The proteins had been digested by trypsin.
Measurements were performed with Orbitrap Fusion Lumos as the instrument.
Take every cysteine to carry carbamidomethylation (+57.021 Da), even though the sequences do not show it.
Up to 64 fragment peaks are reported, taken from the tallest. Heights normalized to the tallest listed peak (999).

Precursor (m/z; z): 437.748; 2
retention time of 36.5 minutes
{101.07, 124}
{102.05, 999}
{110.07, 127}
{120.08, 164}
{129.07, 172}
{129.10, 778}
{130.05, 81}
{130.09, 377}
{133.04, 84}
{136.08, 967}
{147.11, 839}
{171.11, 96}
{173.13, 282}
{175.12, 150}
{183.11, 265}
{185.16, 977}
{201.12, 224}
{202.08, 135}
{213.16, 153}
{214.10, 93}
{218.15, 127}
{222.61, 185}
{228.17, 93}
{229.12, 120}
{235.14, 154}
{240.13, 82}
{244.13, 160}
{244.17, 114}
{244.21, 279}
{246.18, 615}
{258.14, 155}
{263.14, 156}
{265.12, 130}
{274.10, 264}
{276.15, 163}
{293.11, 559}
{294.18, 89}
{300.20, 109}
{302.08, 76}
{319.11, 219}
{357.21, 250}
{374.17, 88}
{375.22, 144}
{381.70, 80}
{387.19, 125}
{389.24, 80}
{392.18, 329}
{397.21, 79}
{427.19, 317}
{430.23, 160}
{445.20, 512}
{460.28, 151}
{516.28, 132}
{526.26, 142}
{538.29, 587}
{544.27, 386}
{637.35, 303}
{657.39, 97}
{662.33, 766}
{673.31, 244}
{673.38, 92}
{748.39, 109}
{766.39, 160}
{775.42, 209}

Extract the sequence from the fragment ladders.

The uncharged mass of the precursor at m/z 437.748 (2+) is 873.481 Da.

y series, reading in from the C-terminus, initial value water plus a proton (19.018):
y1 147.11: +128.09 = K
y2 276.15: +129.04 = E
y3 389.24: +113.09 = L/I
y4 460.28: +71.04 = A
y6 662.33: +202.05 = perhaps D + S (order unknown)
y7 775.42: +113.09 = L/I
Last y ion to MH+: 99.07 = V

Putting the steps together: VL<202.05>ALEK. This is not a full sequence. Read L as L or I.

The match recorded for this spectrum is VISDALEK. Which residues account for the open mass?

202.05 Da is SD, whose residues add up to 202.059.
Calculated mass 873.481 Da; observed 873.481 Da.

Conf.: confident, 99%
Peaks accounted for:
- imm. E, 102.05
- y1-H2O, 129.10
- y1-NH3, 130.09
- y1, 147.11
- a2, 185.16
- b2, 213.16
- y2-H2O, 258.14
- int(SDA), 274.10
- y2, 276.15
- int(ISDA), 387.19
- y3, 389.24
- b4-H2O, 397.21
- y4, 460.28
- y6, 662.33
- y7, 775.42
Looks chimeric with: KDGGSVEVYEVK (3+), giving b2 244.13, y2 246.18, y3 375.22, b5 445.20, y4 538.29, b6 544.27, y5 637.35, b7 673.31, y6 766.39